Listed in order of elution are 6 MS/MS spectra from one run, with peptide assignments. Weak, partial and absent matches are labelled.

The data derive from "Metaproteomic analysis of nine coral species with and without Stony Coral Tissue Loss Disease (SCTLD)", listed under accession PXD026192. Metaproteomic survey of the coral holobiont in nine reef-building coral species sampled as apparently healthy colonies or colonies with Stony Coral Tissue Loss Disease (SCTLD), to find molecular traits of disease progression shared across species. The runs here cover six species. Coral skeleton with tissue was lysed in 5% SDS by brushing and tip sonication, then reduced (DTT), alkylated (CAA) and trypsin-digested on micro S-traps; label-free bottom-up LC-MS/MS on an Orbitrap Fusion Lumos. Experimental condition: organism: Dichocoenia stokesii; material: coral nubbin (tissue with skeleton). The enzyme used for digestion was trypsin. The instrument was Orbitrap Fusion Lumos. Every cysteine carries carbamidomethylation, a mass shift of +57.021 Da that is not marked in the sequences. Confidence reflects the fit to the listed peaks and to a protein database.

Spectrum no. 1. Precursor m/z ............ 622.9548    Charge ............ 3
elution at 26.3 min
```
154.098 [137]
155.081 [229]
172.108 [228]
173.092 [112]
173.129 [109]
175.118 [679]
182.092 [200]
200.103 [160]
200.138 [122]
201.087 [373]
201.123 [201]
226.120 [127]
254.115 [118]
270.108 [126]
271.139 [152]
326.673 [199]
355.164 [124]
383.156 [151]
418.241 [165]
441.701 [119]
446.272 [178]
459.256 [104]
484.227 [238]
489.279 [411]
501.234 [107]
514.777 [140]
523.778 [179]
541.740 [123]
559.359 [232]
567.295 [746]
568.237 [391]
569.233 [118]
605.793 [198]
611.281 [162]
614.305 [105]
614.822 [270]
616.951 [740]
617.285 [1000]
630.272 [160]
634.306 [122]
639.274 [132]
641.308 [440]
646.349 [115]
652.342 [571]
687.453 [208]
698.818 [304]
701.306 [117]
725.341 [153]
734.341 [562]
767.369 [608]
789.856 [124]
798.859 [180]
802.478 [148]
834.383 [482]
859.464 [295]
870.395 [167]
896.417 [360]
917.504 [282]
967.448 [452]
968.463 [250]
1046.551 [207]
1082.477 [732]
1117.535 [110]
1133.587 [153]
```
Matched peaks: none made
Putative peptide: unassigned
Observed mass: 1865.843 Da

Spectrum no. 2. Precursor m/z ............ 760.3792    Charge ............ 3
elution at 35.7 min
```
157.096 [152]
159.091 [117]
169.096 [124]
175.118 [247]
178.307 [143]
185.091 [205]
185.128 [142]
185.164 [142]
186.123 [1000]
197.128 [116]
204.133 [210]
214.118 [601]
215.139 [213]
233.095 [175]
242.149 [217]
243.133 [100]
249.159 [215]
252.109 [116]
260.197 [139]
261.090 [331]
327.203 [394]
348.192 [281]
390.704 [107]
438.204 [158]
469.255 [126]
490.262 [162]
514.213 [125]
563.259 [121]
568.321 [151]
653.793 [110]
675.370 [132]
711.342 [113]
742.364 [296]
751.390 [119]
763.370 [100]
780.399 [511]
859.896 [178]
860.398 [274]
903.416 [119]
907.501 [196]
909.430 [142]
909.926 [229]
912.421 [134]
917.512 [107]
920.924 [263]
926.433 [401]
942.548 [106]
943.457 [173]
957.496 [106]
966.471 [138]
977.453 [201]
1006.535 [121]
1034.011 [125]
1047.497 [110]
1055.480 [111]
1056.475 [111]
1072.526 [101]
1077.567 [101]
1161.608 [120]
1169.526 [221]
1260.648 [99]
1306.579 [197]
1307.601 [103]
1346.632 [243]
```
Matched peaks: y1 +R 175.118 | y4 +LSD 490.262 | y8 926.433 | y9 +E 1055.480 | y10 +N 1169.526 | y11 +H 1306.579 | y11++ 653.793 | y15++ 859.896 | y16++ +V 909.430 | y18++ +YL 1047.497 | b2 +LA 185.128 | b3 +Y 348.192 | y15++ 13C 860.398 | y16++ 13C 909.926 | y9 13C 1056.475
Putative peptide: LAYLVGQNIHNEPSHDLSDR picked at isotope +1
Est. probability: 0.98
Modifications: none | Observed mass: 2278.116 Da (M+1 peak) | Residues whose order the peaks leave open: L1-A2, G6-I9, P13-D16, L17-D19

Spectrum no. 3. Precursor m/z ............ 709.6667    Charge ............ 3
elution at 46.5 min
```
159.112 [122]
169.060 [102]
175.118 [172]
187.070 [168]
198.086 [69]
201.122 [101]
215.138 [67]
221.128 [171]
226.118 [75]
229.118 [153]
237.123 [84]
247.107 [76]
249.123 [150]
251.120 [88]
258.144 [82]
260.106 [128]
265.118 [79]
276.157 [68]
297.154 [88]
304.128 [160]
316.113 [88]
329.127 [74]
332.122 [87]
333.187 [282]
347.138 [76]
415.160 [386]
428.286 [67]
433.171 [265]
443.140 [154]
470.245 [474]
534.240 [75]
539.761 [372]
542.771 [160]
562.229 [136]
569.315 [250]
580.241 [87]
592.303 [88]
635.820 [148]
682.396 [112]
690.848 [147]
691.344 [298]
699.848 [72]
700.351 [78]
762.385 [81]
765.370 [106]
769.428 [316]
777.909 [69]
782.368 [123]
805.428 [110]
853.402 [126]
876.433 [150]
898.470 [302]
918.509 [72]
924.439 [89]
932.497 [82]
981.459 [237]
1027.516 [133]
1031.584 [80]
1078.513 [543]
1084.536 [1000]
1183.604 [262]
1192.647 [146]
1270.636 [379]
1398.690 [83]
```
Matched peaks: none made
Putative peptide: unassigned
Observed mass: 2125.978 Da

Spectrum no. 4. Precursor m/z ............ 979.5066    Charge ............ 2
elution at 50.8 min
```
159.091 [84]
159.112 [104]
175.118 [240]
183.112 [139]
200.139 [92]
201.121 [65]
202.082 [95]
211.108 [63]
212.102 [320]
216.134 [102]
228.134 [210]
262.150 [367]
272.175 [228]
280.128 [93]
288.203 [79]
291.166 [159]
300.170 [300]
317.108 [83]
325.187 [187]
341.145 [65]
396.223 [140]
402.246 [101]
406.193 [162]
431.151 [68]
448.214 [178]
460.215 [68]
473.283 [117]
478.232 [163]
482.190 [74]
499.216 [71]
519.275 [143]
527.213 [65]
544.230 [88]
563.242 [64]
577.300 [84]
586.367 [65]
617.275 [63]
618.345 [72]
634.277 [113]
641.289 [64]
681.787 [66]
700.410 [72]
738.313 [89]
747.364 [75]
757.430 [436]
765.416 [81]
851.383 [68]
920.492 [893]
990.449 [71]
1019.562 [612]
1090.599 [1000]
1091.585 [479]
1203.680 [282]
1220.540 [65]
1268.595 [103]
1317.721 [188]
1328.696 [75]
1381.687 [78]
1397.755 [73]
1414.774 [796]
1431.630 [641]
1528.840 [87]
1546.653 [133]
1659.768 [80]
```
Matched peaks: y2 +VR(+14.02) 288.203 | y3 +N 402.246 | y4 +A 473.283 | y5 +L 586.367 | y6 +N 700.410 | y7 +G 757.430 | y8 +Y 920.492 | y9 +V 1019.562 | y10 +A 1090.599 | y11 +L 1203.680 | y12 +N 1317.721 | y13 +P 1414.774 | b2 +LN 228.134 | b5 +SDN 544.230 | b6 +P 641.289 | y13-NH3 1397.755 | b2-NH3 211.108 | b5-NH3 527.213 | b8-NH3 851.383 | a2 200.139 | NS internal 202.082 | NP internal 212.102 | NSD internal 317.108 | PNL internal 325.187 | PNLA internal 396.223 | NSDN internal 431.151
Putative peptide: LNSDNPNLAVYGNLANVR(+14.02)
Est. probability: 0.35
Observed mass: 1956.999 Da

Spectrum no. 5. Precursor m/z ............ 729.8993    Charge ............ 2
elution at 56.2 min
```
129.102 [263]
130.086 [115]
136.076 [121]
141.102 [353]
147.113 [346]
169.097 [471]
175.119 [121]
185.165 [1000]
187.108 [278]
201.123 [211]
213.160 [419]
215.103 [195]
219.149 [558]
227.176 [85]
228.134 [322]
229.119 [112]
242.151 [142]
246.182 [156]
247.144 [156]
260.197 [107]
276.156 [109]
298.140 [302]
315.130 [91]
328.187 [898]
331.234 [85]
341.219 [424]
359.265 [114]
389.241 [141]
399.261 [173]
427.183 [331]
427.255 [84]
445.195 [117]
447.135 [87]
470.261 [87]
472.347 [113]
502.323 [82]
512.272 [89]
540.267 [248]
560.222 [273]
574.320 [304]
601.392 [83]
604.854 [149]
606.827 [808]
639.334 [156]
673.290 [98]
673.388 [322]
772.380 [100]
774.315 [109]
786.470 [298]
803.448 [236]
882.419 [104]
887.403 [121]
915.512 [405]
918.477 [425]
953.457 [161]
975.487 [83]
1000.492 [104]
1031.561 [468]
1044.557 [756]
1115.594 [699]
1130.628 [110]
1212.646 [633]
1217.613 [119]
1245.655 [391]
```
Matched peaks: y1 +K 147.113 | y2 +V 246.182 | y5 +NE(+14.02)A 574.320 | y6 +V 673.388 | y7 +L 786.470 | y8 +E 915.512 | y9 +E 1044.557 | y10 +A 1115.594 | y11 +P 1212.646 | y11++ 606.827 | b2 +VF 247.144 | y1-H2O 129.102 | y1-NH3 130.086 | a2 219.149 | PAE internal 298.140 | PAEE internal 427.183 | LVNE(+14.02) internal 470.261 | PAEEL internal 540.267 | PAEELV internal 639.334
Putative peptide: VFPAEELVNE(+14.02)AVK
Est. probability: 0.70
Observed mass: 1457.784 Da

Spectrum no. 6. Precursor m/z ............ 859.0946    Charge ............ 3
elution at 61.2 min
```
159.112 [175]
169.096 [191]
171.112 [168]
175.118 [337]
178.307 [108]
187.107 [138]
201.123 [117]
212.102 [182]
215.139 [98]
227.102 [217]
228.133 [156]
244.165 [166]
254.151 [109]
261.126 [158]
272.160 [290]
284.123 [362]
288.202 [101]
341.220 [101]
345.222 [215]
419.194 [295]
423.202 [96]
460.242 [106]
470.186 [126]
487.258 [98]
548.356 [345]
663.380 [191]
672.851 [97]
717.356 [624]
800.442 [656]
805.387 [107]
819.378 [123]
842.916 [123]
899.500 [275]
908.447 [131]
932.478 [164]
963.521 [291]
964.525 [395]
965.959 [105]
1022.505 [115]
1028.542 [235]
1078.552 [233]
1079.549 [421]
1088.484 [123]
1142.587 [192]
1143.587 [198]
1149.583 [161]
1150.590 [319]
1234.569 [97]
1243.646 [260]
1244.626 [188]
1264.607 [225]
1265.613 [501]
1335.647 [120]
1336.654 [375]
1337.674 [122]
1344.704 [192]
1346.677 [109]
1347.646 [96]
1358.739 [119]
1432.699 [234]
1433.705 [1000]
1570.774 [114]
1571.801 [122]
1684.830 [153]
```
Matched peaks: y1 +R 175.118 | y2 +L 288.202 | y4 +FL 548.356 | y5 +D 663.380 | y6 +H 800.442 | y7 +V 899.500 | y8 +E 1028.542 | y9 +N 1142.587 | y10 +T 1243.646 | y11 +T 1344.704 | y11++ 672.851 | y13 +PE 1570.774 | y15 +GG 1684.830 | y15++ 842.916 | y16++ +M 908.447 | y19++ +LLN 1078.552 | b3 +TGI 272.160 | b4 +M(+15.99) 419.194 | b14 1432.699 | y14-H2O++ 805.387 | b3-H2O 254.151 | a3 244.165 | GGP internal 212.102 | GPE internal 284.123 | LLN internal 341.220 | y9 13C 1143.587 | b14 13C 1433.705
Putative peptide: TGIM(+15.99)LLNMGGPETTNEVHDFLLR picked at isotope +1
Est. probability: 0.75
Lower-ranked matches: TGIM(+15.99)LLN(+0.98)MGGPETTNEVHDFLLR (confidence 0.25)
Observed mass: 2574.262 Da (M+1 peak)